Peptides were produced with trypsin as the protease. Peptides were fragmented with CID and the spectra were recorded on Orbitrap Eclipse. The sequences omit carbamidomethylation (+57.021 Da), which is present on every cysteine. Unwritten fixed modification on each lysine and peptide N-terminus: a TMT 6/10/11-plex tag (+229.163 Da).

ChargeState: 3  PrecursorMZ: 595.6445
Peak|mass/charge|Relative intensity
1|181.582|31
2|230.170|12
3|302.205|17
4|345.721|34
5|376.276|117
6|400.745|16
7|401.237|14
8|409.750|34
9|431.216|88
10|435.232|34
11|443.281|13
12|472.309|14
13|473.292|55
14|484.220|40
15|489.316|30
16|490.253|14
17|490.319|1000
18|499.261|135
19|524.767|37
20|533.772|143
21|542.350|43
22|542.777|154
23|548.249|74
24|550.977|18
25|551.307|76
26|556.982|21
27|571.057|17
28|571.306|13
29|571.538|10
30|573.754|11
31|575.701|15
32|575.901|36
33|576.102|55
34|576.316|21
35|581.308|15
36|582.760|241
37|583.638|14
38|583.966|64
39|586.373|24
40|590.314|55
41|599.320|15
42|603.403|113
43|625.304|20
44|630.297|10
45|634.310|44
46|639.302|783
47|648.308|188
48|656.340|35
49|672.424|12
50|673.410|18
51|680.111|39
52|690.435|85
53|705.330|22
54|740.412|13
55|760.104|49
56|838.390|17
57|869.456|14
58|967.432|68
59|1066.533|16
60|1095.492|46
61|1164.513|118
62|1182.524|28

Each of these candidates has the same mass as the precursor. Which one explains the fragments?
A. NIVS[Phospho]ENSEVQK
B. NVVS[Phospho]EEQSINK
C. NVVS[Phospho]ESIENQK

B, peptide NVVS[Phospho]EEQSINK.

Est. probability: 99%
Fragment matches: cleaved tag (230.17); y3++ (302.21); y4++ (345.72); y1+ (376.28); y5-H2O++ (400.75); y5-NH3++ (401.24); y5++ (409.75); b2+ (443.28); y2-H2O+ (472.31); y2-NH3+ (473.29); y2+ (490.32); b3+ (542.35); y3-NH3+ (586.37); y3+ (603.40); y4-H2O+ (672.42); y4-NH3+ (673.41); y4+ (690.44); b5-H3PO4+ (740.41); b5+ (838.39); b6-H3PO4+ (869.46); b6+ (967.43); b7+ (1095.49); b8-H2O+ (1164.51); b8+ (1182.52)